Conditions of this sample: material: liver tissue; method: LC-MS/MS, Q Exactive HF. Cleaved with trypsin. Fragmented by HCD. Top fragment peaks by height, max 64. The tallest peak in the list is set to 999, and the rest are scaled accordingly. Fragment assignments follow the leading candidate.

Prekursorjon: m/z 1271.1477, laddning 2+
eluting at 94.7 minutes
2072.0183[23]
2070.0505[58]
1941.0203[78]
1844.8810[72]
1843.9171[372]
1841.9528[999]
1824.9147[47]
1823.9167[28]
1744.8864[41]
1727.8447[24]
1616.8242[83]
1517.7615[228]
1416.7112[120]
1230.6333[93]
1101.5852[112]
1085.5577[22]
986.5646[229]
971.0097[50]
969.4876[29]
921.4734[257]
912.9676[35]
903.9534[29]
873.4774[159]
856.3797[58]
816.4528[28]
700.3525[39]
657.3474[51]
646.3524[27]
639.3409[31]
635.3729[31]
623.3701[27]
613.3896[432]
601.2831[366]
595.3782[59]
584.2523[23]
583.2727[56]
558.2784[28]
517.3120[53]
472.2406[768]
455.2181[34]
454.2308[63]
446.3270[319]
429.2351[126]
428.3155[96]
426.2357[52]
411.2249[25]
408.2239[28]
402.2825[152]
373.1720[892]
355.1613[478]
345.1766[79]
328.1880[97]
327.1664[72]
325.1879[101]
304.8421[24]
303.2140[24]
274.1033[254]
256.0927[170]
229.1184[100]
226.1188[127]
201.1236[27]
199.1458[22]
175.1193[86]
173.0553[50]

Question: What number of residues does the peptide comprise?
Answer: A total of 22 residues.

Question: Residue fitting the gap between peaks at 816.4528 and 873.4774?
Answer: The distance between the peaks is 57.0246, which fits the residue mass of glycine (G), 57.0215.

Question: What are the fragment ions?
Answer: 175.1193 = y1 +R, 303.2140 = y2 +K, 402.2825 = y3 +V, 517.3120 = y4 +D, 646.3524 = y5 +E, 816.4528 = y7 +GL, 873.4774 = y8 +G, 986.5646 = y9 +I, 1101.5852 = y10 +D, 1230.6333 = y11 +E, 1416.7112 = y12 +W, 1517.7615 = y13 +T, 1616.8242 = y14 +V, 1744.8864 = y15 +Q, 1841.9528 = y16 +P, 921.4734 = y16++, 1941.0203 = y17 +V, 971.0097 = y17++, 2070.0505 = y18 +E, 173.0553 = b1 +(+43.01)-E, 274.1033 = b2 +T, 373.1720 = b3 +V, 472.2406 = b4 +V, 601.2831 = b5 +E, 700.3525 = b6 +V, 1823.9167 = y16-H2O, 1824.9147 = y16-NH3, 912.9676 = y16-NH3++, 256.0927 = b2-H2O, 355.1613 = b3-H2O, 454.2308 = b4-H2O, 583.2727 = b5-H2O, 345.1766 = a3, 199.1458 = VV internal, 201.1236 = TV internal, 226.1188 = PQ internal, 229.1184 = VE internal, 325.1879 = VPQ internal, 328.1880 = VVE internal, 426.2357 = PQVT internal, 429.2351 = TVVE internal

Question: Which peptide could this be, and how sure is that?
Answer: {"(+43.01)-ETVVEVPQVTWEDIGGLEDVKR": "99%"}